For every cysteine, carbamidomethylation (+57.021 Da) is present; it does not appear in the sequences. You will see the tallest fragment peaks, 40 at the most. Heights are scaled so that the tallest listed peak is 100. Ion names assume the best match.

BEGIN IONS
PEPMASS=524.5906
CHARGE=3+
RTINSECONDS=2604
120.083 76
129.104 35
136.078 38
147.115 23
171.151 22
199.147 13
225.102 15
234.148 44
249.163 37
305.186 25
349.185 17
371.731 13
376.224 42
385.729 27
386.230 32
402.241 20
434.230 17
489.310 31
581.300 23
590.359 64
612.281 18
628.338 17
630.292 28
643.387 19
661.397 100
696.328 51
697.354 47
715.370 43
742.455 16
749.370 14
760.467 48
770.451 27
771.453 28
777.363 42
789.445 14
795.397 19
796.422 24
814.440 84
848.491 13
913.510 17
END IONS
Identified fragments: [(147.115, "y1 +K"), (234.148, "y2 +S"), (434.230, "y4 +AE"), (581.300, "y5 +F"), (696.328, "y6 +D"), (795.397, "y7 +V"), (630.292, "b5"), (777.363, "b6 +F"), (129.104, "y1-H2O"), (612.281, "b5-H2O"), (749.370, "a6"), (120.083, "imm(F)")]
Top hit: ERNETFVDFAESK
Reliability: 99%
Could also be: none in contention
Explained intensity: 30%
Cleavages seen: 7 of 12
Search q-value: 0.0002
Protein match: Ribonucleoside-diphosphate reductase (nrdE, A0AAW9JVT6)
Residues: 513-525
Neutral mass: 1570.750 Da
Residues the ladder does not order: E1-T5, A10-E11
Probable second peptide in the scan: KLEQESVVATLAASK [z=3] - y3 305.186, y4 376.224, y5 489.310, y6 590.359, b5 628.338, y7 661.397, b6 715.370, y8 760.467, b7 814.440, b8 913.510

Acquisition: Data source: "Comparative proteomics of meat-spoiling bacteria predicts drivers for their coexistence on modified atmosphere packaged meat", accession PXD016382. Experimental condition: material: bacterial cells; medium: meat simulation medium; time: exponential growth phase. Digest: trypsin. Acquisition details: instrument Q Exactive HF-X, fragmentation HCD.